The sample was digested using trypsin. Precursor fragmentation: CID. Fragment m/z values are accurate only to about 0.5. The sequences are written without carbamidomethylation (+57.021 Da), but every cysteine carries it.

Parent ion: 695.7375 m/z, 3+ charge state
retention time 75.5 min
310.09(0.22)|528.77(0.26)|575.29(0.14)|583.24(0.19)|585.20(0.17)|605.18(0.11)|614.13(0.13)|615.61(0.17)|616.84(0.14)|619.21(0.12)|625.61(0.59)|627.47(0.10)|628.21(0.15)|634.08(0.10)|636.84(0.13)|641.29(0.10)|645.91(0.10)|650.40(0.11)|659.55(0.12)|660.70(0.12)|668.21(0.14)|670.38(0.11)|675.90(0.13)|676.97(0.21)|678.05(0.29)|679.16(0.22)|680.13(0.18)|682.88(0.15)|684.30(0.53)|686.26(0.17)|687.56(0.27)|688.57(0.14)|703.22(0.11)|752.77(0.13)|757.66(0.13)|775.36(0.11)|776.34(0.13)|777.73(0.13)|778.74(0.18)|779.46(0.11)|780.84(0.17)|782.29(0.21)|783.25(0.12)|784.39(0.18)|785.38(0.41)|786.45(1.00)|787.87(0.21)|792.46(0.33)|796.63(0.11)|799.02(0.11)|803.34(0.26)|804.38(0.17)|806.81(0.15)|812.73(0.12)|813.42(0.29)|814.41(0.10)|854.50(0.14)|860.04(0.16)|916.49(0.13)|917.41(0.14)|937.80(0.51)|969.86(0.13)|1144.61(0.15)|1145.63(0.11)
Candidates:
* RELALTEKDIIDLPALFK - 99%
PTMs: none
Formula: C96H161N23O28
Precursor error: +1.2 ppm
Cleavages seen: 8 of 17
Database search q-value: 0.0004
Order not fixed by the main ion series: R1-L5, D12-L13, P14-K18
Ion assignments: b6 684.30 | y7-18 or a7 785.38 | b7 813.42 | y7 803.34 | b9(2+) 528.77 | b5 583.24 | b10(2+) 585.20 | y10 1144.61 | y5 575.29 | y8 916.49 | y11(2+) 636.84 | y6-18 670.38 | y10 isotope 1145.63 | b7 isotope 814.41